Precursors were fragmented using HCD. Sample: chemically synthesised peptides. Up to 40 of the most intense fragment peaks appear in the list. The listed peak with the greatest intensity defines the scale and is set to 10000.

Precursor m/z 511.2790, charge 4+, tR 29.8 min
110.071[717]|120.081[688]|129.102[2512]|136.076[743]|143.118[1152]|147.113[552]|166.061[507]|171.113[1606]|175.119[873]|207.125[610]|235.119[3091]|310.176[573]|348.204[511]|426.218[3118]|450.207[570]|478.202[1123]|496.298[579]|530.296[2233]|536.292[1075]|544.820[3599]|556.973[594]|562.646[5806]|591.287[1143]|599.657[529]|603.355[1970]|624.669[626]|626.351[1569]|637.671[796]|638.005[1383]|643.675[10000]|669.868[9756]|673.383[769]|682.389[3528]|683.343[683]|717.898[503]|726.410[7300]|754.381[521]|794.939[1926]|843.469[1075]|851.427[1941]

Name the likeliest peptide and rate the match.
IGGEPHISYPPLHERALR (99%)

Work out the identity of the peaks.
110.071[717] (imm H)|120.081[688] (?)|129.102[2512] (?)|136.076[743] (imm Y)|143.118[1152] (a2)|147.113[552] (?)|166.061[507] (?)|171.113[1606] (b2)|175.119[873] (y1)|207.125[610] (int. PH-CO)|235.119[3091] (int. PH)|310.176[573] (?)|348.204[511] (int. PHI)|426.218[3118] (?)|450.207[570] (?)|478.202[1123] (?)|496.298[579] (y8 2+)|530.296[2233] (y13 3+)|536.292[1075] (int. LHER)|544.820[3599] (y9 2+)|556.973[594] (?)|562.646[5806] (y14 3+)|591.287[1143] (b6)|599.657[529] (?)|603.355[1970] (?)|624.669[626] (y16 3+)|626.351[1569] (y10 2+)|637.671[796] (?)|638.005[1383] (?)|643.675[10000] (y17 3+)|669.868[9756] (y11 2+)|673.383[769] (?)|682.389[3528] (?)|683.343[683] (?)|717.898[503] (y12-NH3 2+)|726.410[7300] (y12 2+)|754.381[521] (?)|794.939[1926] (y13 2+)|843.469[1075] (y14 2+)|851.427[1941] (?)

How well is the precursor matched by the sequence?
A theoretical m/z of 511.2787 puts the error at +0.6 ppm.

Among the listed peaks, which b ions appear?
b2 and b6.

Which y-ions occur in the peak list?
y1, y8, y9, y10, y11, y12, y13, y14, y16 and y17.